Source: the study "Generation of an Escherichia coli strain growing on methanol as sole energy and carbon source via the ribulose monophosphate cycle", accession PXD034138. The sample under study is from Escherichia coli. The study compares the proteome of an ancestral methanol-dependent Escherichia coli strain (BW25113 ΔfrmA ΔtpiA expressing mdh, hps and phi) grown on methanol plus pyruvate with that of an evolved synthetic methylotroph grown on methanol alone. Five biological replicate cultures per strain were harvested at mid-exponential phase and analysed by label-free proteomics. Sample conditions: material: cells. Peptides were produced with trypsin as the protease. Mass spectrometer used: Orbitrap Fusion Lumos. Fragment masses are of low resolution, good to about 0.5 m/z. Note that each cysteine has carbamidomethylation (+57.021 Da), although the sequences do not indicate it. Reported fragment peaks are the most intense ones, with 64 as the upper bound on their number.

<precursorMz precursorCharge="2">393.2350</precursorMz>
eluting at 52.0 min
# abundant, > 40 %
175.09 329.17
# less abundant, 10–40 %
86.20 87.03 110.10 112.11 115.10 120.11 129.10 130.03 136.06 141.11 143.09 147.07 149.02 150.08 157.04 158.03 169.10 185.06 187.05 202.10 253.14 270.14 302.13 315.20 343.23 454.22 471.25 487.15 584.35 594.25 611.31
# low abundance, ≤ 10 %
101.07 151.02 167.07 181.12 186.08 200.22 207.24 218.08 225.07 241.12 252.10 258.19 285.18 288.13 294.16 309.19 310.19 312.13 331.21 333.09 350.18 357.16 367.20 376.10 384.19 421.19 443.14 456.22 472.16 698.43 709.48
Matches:
1) SNLRPAK | 0.99
Precursor error: -0.1 ppm; Protein match: 3-isopropylmalate dehydrogenase (leuB, Q8X9Z9); Residues: 106-112; Protein's organism: Escherichia coli; Measured neutral mass: 784.455 Da; Termini: one end was not made by the enzyme; Order not shown by the fragments: L3-P5
Ions assigned:
y1-H2O: 129.10
imm L/I: 86.20
y4 or b4: 471.25
b2: 202.10
y1: 147.07
y5: 584.35
b2-NH3: 185.06
b4-NH3: 454.22
y3 or b3: 315.20
y2: 218.08
y6: 698.43
y2-H2O: 200.22
precursor-H2O++: 384.19